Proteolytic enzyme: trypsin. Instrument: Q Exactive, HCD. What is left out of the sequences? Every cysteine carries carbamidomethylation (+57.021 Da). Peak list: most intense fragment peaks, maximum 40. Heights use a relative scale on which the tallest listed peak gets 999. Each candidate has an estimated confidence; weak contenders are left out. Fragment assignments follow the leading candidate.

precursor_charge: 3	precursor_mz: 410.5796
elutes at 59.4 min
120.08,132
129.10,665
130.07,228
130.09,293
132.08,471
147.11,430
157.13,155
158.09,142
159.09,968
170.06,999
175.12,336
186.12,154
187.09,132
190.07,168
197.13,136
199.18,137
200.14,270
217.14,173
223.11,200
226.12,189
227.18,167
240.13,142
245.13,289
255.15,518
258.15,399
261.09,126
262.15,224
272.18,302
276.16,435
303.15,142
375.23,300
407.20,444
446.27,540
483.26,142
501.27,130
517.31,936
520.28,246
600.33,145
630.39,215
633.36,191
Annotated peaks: y1 at 175.12 | y2 at 262.15 | y3 at 375.23 | y4 at 446.27 | y5 at 517.31 | y6 at 630.39 | b2 at 186.12 | b5 at 501.27 | b6 at 600.33 | y1-NH3 at 158.09 | y2-NH3 at 245.13 | b5-H2O at 483.26
Interpretation: GKVDTVIAALSR, 99%
PTMs: none
Chemical formula: C53H96N16O17
Mass error: +2.5 ppm
Cleavages seen: 8 of 11
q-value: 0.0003
Order not fixed by the main ion series: G1-K2, V3-T5